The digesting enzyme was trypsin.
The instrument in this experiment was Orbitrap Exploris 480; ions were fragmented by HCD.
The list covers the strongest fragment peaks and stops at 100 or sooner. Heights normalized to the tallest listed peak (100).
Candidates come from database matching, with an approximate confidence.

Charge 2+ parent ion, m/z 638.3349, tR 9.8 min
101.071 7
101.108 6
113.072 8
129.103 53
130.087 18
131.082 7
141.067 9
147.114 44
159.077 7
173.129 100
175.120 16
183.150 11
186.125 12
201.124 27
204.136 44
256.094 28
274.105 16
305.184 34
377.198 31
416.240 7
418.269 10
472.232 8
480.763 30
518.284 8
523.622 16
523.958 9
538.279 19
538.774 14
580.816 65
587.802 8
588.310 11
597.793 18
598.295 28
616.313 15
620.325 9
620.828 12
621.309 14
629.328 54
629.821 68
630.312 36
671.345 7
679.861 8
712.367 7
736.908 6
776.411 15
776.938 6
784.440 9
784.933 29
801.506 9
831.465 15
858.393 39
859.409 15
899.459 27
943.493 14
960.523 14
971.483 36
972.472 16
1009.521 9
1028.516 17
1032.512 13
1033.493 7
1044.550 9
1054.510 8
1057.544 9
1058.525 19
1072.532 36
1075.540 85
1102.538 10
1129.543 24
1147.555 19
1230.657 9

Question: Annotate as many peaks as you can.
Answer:
| m/z | ion |
|---|---|
| 147.114 | y1 +K |
| 204.136 | y2 +G |
| 305.184 | y3 +T |
| 418.269 | y4 +L |
| 831.465 | y8 |
| 416.240 | y8^2 |
| 960.523 | y9 +E |
| 480.763 | y9^2 |
| 1075.540 | y10 +D |
| 538.279 | y10^2 |
| 587.802 | y11^2 +V |
| 201.124 | b2 +TV |
| 858.393 | b8 |
| 971.483 | b9 +L |
| 1072.532 | b10 +T |
| 1129.543 | b11 +G |
| 129.103 | y1-H2O |
| 130.087 | y1-NH3 |
| 186.125 | y2-H2O |
| 943.493 | y9-NH3 |
| 1057.544 | y10-H2O |
| 1058.525 | y10-NH3 |
| 1054.510 | b10-H2O |
| 173.129 | a2 |
| 629.328 | p-H2O^2 |
| 629.821 | p-NH3^2 |
| 131.082 | int. TG-CO |
| 141.067 | int. TG-H2O |
| 159.077 | int. TG |
| 101.108 | immonium K |

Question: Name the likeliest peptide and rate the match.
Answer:
1. TVDEARGELTGK: 0.99

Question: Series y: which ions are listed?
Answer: y1, y2, y3, y4, y8, y9, y10 and y11.